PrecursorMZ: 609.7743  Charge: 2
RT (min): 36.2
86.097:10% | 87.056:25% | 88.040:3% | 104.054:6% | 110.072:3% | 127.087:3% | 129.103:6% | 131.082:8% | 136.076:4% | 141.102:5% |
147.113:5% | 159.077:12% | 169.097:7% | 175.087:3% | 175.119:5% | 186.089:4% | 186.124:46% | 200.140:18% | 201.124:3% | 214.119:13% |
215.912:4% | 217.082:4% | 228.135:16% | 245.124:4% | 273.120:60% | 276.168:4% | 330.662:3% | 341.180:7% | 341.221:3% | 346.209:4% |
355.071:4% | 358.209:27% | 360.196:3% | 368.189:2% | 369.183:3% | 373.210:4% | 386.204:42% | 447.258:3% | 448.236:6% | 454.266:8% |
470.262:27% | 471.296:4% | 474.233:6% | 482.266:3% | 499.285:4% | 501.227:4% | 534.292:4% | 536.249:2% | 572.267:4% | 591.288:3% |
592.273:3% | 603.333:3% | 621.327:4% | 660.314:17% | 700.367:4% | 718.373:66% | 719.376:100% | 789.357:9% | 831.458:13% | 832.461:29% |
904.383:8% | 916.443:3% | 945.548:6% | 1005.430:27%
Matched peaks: 86.097 is L/I immonium, 87.056 is a1, 88.040 is D immonium, 175.119 is y1, 186.124 is a2, 214.119 is b2, 330.662 is y5^2, 448.236 is y3, 660.314 is y5, 789.357 is y6, 904.383 is y7, 1005.430 is y8
Likeliest peptide: NVTDEPDIC(cam)R 99%
Monoisotopic mass: 1217.5347 Da
Backbone bonds with an ion: 6 of 9
Source protein: NosD copper-binding protein (Esi_0395_0016, D7G073)
Residues the ladder does not order: N1-V2, P6-D7, I8-C9

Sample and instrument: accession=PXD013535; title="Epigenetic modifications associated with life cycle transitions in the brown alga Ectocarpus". The biological material was derived from Ectocarpus siliculosus. Experimental condition: strain: Ec32; material: histones from isolated nuclei; extract: acid-extracted histones, SDS-PAGE gel band, protease digest. Enzymatic digestion was performed using trypsin. Note that the data were acquired on Q Exactive HF-X with HCD fragmentation.